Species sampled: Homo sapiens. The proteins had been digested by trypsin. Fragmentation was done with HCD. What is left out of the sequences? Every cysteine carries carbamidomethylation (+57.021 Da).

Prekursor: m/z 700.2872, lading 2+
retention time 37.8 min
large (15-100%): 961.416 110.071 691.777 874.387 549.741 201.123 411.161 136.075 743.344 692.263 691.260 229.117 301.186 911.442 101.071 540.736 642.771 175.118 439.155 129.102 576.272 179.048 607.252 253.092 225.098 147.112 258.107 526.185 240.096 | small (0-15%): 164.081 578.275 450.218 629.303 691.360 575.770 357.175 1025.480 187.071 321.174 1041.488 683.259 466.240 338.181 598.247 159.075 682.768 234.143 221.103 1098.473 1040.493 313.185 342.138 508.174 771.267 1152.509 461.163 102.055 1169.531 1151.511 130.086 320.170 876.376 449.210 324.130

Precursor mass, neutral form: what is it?
First m/z − 1.00728, then × 2: 1398.560 Da.

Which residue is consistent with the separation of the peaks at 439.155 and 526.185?
The match is serine (S): gap 87.030, residue mass 87.032.

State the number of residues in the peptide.
Length: 11 residues.

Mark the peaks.
175.12: y1, 338.18: y2, 466.24: y3, 629.30: y4, 743.34: y5, 874.39: y6, 961.42: y7, 1098.47: y8, 549.74: y8^2+, 607.25: y9^2+, 642.77: y10^2+, 187.07: b2, 439.16: b4, 526.19: b5, 771.27: b7, 320.17: y2-H2O, 449.21: y3-NH3, 540.74: y8-H2O^2+, 598.25: y9-H2O^2+, 508.17: b5-H2O, 159.08: a2, 411.16: a4, 691.78: precursor-NH3^2+, 225.10: int. HS, 253.09: int. DH, 324.13: int. ADH, 101.07: imm Q, 110.07: imm H, 136.08: imm Y

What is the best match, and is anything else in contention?
#1 N(deam)ADHSMNYQYR, 99%
Likely interfering peptide: VEQEGYLQESSK/2 at m/z 698.83, with 147.11: y1, 229.12: b2, 234.14: y2, 321.17: y3, 357.18: b3, 450.22: y4, 578.28: y5, 691.36: y6, 911.44: y8